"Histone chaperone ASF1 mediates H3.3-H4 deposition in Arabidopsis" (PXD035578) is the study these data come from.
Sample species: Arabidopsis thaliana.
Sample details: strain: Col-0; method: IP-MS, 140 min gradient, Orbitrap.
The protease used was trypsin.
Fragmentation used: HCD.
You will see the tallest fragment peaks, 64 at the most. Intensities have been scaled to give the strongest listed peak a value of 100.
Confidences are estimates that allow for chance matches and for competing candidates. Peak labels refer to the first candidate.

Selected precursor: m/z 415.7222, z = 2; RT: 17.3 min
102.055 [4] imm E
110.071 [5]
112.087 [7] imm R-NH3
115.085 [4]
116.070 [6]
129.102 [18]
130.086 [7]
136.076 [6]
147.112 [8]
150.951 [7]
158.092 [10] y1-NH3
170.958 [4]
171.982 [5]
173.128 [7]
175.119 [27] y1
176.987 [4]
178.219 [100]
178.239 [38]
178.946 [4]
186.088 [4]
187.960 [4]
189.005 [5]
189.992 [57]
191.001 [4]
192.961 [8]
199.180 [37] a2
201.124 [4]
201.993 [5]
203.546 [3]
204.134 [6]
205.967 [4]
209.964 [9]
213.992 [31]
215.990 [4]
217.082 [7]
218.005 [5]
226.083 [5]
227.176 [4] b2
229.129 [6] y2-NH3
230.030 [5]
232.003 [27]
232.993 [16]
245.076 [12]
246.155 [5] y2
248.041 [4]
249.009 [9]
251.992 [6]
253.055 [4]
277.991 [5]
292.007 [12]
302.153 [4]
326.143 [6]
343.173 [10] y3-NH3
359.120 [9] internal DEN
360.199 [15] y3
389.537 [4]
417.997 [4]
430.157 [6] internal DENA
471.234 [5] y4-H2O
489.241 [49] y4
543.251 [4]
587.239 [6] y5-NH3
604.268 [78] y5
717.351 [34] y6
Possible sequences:
- LLDENAR	firm
Mods: none; Theoretical neutral mass: 829.4294 Da; Bond coverage: 6 of 6; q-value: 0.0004; Neutral mass: 829.430 Da; Residues whose order the peaks leave open: none